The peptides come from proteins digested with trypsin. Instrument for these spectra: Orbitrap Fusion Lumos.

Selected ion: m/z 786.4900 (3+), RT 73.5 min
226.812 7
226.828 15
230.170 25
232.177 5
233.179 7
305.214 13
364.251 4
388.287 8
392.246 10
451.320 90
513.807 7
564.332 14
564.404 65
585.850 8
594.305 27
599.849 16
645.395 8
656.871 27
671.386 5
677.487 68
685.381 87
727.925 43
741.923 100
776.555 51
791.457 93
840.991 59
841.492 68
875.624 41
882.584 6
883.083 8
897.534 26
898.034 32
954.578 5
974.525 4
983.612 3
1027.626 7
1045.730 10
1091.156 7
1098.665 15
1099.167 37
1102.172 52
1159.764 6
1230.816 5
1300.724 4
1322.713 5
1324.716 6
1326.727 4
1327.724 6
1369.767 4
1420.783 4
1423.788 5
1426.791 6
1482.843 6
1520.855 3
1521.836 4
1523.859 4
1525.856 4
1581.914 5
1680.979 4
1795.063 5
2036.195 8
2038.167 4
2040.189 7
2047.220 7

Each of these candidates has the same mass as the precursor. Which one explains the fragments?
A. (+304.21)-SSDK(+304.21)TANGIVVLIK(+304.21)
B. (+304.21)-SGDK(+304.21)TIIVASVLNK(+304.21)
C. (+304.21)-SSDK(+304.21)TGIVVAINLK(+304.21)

A, that is, (+304.21)-SSDK(+304.21)TANGIVVLIK(+304.21). Matched fragment ions of the b and y series: 25 for A, 3 for B and 10 for C.

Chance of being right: 0.99
Annotated peaks: b9^2 741.923, b10^2 791.457, y1 451.320, b8^2 685.381, b11^2 iso1 841.492, y3 677.487, y2 564.404, b11^2 840.991, y4 776.555, y5 875.624, b12^2 iso1 898.034, b7^2 656.871, b3 594.305, b12^2 897.534, b6^2 599.849, b5^2 564.332, cleaved tag 305.214, y7 1045.730, b1 392.246, y11^2 iso1 883.083, b4^2 513.807, y8 1159.764, y11^2 882.584, b9 1482.843, y9 1230.816, b10 1581.914, b11 1680.979, b8 1369.767, a1 364.251, y13^2 983.612